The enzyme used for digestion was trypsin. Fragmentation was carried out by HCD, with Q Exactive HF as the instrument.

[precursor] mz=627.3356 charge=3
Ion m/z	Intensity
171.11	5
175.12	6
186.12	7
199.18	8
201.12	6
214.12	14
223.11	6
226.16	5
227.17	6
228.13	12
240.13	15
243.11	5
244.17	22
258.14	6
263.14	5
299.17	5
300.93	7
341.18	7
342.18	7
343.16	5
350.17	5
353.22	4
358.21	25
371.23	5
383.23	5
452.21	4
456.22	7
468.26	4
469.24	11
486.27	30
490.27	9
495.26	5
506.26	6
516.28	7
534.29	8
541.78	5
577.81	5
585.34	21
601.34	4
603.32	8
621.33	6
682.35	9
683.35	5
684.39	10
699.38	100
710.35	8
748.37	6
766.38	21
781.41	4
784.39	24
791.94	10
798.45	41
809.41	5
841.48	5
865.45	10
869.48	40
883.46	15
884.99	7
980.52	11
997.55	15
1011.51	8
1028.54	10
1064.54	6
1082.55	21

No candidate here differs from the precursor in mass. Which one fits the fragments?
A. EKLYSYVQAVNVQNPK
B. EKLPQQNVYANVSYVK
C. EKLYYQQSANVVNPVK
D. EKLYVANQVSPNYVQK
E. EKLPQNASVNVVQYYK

Chosen: A (EKLYSYVQAVNVQNPK). b and y ions matched in the spectrum: 18 for A, 2 for B, 3 for C, 3 for D and 3 for E.

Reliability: firm
Peaks accounted for: y2 244.17; y3 358.21; y4 486.27; y5 585.34; y6 699.38; y7 798.45; y8 869.48; y9 997.55; b2 258.14; b3 371.23; b4 534.29; b5 621.33; b6 784.39; b7 883.46; b8 1011.51; b8(2+) 506.26; b9 1082.55; b9(2+) 541.78; y2-H2O 226.16; y3-NH3 341.18; y4-H2O 468.26; y4-NH3 469.24; y6-NH3 682.35; y7-NH3 781.41; y9-NH3 980.52; b2-H2O 240.13; b3-H2O 353.22; b4-H2O 516.28; b5-H2O 603.32; b6-H2O 766.38; b7-H2O 865.45; b9-H2O 1064.54; internal AV 171.11; internal VN-CO 186.12; internal VN 214.12; internal VQ 228.13; internal QN 243.11; internal YV 263.14; internal VQA 299.17; internal NVQ 342.18; internal SYV 350.17; internal NVQN 456.22